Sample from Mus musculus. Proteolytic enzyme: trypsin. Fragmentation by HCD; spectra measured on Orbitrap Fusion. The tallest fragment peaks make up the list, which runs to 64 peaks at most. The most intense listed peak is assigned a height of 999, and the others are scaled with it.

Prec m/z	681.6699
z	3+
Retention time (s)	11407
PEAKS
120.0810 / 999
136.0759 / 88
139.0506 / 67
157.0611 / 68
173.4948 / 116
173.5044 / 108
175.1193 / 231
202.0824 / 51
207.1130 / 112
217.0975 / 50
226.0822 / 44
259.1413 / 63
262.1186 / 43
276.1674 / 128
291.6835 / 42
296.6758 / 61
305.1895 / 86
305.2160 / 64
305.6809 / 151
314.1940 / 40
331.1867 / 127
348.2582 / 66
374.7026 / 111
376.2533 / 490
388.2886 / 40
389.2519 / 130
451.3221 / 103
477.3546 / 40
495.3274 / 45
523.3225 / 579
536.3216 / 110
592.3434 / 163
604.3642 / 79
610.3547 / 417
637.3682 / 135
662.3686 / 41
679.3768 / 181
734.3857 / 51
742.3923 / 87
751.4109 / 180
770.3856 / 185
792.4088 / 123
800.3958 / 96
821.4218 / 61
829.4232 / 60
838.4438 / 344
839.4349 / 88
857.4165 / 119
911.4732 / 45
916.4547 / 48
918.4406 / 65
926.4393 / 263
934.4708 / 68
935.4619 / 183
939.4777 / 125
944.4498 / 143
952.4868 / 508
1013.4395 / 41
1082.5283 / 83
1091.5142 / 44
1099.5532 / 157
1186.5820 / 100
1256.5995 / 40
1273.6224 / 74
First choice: [+304.2071]-AFSC[+57.0215]SSFNSNTFLTR
P(correct): 99%
Modifications: a TMTpro tag on the N-terminus and carbamidomethylation on C4
Formula: C83[13C]7H136N22[15N]2O28S
Theoretical neutral mass: 2041.9852 Da
Precursor error: +1.3 ppm
Labelled peaks: {"120.0810": "immonium F", "523.3225": "b2", "952.4868": "y8", "376.2533": "b1", "610.3547": "b3", "838.4438": "y7", "926.4393": "b6-H2O", "175.1193": "y1", "770.3856": "b4", "935.4619": "y8-NH3", "751.4109": "y6", "592.3434": "b3-H2O", "1099.5532": "y9", "944.4498": "b6", "637.3682": "y5", "389.2519": "y3", "276.1674": "y2", "857.4165": "b5", "536.3216": "y4", "1186.5820": "y10", "742.3923": "a4", "1082.5283": "y9-NH3", "1273.6224": "y11", "934.4708": "y8-H2O", "348.2582": "a1", "305.2160": "whole tag", "259.1413": "y2-NH3", "821.4218": "y7-NH3", "829.4232": "a5", "202.0824": "internal NS", "734.3857": "y6-NH3", "916.4547": "a6", "495.3274": "a2", "1091.5142": "b7", "262.1186": "internal FN", "1256.5995": "y11-NH3"}